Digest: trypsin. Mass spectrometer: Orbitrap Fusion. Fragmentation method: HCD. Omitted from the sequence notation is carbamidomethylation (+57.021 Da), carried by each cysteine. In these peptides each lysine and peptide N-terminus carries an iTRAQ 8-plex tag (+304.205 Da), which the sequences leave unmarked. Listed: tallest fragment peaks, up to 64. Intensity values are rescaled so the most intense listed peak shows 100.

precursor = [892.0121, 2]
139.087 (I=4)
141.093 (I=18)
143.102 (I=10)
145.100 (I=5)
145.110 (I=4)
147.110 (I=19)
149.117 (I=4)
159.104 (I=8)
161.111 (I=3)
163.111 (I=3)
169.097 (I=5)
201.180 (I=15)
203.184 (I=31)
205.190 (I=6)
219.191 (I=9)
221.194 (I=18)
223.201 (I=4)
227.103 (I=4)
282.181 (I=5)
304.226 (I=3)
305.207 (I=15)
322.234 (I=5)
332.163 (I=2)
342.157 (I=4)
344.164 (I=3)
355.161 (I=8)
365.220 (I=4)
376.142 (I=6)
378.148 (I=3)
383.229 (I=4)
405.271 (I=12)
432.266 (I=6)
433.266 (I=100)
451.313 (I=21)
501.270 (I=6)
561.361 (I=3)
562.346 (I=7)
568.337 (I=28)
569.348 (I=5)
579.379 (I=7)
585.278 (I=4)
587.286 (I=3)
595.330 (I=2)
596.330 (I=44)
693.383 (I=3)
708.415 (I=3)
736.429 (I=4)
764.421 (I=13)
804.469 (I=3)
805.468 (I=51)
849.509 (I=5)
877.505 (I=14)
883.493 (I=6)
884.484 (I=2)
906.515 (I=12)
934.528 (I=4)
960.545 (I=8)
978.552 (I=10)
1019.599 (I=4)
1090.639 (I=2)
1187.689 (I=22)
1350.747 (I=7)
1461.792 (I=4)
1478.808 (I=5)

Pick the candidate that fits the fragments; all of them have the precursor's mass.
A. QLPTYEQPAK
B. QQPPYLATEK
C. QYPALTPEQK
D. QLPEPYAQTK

Candidate C: QYPALTPEQK.

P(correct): 99%
Annotation: {"y1 +K": 451.313, "y2 +Q": 579.379, "y3 +E": 708.415, "y4 +P": 805.468, "y5 +T": 906.515, "y6 +L": 1019.599, "y7 +A": 1090.639, "y8 +P": 1187.689, "y9 +Y": 1350.747, "b1 +Q": 433.266, "b2 +Y": 596.330, "b3 +P": 693.383, "b4 +A": 764.421, "b5 +L": 877.505, "b6 +T": 978.552, "y2-H2O": 561.361, "y2-NH3": 562.346, "b6-H2O": 960.545, "a1": 405.271, "a2": 568.337, "a4": 736.429, "a5": 849.509, "prec-NH3(2+)": 883.493, "int(PA)": 169.097, "int(PE)": 227.103, "int(PAL)": 282.181, "int(PEQ)": 355.161, "int(PALT)": 383.229}